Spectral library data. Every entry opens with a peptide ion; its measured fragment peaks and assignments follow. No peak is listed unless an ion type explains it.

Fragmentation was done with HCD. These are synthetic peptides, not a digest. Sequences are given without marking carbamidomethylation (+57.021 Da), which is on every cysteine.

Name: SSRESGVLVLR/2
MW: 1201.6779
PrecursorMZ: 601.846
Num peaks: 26
112.09 14 immonium R-NH3
147.08 9 a2
158.09 18 y1-NH3
175.07 9 b2
175.12 100 y1
271.18 29 y2-NH3
288.20 52 y2
314.15 11 b3-NH3
331.17 9 b3
500.36 13 y4
506.30 14 y9-NH3^2
592.84 32 precursor-H2O^2
656.45 19 y6
675.34 8 a7
703.33 29 b7
743.48 38 y7
788.43 15 a8
799.39 16 b8-NH3
816.42 42 b8
854.51 7 y8-H2O
872.52 34 y8
887.50 22 a9
915.49 28 b9
1000.58 18 a10
1011.59 8 y9-NH3
1028.57 12 b10
P(correct): 0.99

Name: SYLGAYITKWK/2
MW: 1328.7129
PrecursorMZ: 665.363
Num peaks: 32
129.10 8 y1-H2O
130.09 3 y1-NH3
136.08 10 immonium Y
147.11 6 y1
159.09 4 immonium W
171.11 4 LG internal
223.11 100 a2
230.15 12 TK internal
242.15 4 LGA internal
249.16 6 YL-CO internal
251.10 64 b2
277.15 3 YL internal
292.13 7 GAY internal
333.19 13 y2
364.19 7 b3
403.20 3 b4-H2O
405.21 9 YLGA internal
421.21 4 b4
455.26 3 y7^2
461.29 8 y3
464.25 3 a5
474.23 4 b5-H2O
483.77 10 y8^2
492.25 3 b5
540.32 22 y9^2
562.33 20 y4
621.85 3 y10^2
675.42 13 y5
838.48 21 y6
909.52 11 y7
966.54 64 y8
1079.62 28 y9
P(correct): 0.99

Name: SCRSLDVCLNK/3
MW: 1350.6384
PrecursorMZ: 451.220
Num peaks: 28
129.10 31 y1-H2O
130.09 7 y1-NH3
133.04 19 immonium C(cam)
147.11 13 y1
201.12 12 SL internal
244.13 12 y2-NH3
246.13 17 CL-CO internal
260.11 9 VC internal
261.16 43 y2
274.12 13 CL internal
360.16 17 b6^2
374.24 29 y3
375.13 10 DVC internal
388.16 9 CLN internal
404.17 17 b3
463.21 8 a4
472.25 12 RSLD internal
491.20 31 b4
517.25 10 y4-NH3
534.27 70 y4
552.79 8 y9^2
576.29 12 a5
604.29 17 b5
632.81 12 y10^2
633.34 25 y5
719.31 100 b6
748.37 22 y6
818.38 13 b7
P(correct): 0.99

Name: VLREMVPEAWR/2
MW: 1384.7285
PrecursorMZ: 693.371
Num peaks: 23
159.09 28 immonium W
175.12 100 y1
185.16 29 a2
344.17 23 y2-NH3
369.26 22 b3
432.24 71 y3
481.28 15 b4-NH3
578.78 30 y9-NH3^2
587.30 16 y9^2
629.34 16 b5
641.31 16 y5-NH3
658.33 80 y5
684.85 31 precursor-NH3^2
700.42 19 a6
728.41 52 b6
888.44 29 y7
926.52 18 a8
954.51 77 b8
1017.48 54 y8
1025.54 50 b9
1156.56 29 y9-NH3
1183.63 25 a10
1211.63 27 b10
P(correct): 0.99